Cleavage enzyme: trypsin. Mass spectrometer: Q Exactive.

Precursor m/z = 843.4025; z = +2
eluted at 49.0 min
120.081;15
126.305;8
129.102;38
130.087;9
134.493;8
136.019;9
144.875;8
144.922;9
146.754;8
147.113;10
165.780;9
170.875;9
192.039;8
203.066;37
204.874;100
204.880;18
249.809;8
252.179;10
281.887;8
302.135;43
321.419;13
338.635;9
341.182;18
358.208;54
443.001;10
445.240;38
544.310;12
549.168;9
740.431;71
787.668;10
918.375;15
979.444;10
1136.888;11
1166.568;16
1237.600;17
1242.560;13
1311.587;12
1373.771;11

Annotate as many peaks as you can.
147.113: y1+ +K
358.208: y3+ +PN
445.240: y4+ +S
544.310: y5+ +V
740.431: y7+ +PV
1166.568: y10+ +EC[Carbamidomethyl]H
1237.600: y11+ +A
203.066: b2+ +SD
302.135: b3+ +V
129.102: y1-H2O+
130.087: y1-NH3+
341.182: y3-NH3+
120.081: imm(F)

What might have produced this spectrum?
1. SDVFAEC[Carbamidomethyl]HPVVSPNK [confident]

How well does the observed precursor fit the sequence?
The calculated m/z equals 843.4012; accordingly, the error equals +1.5 ppm.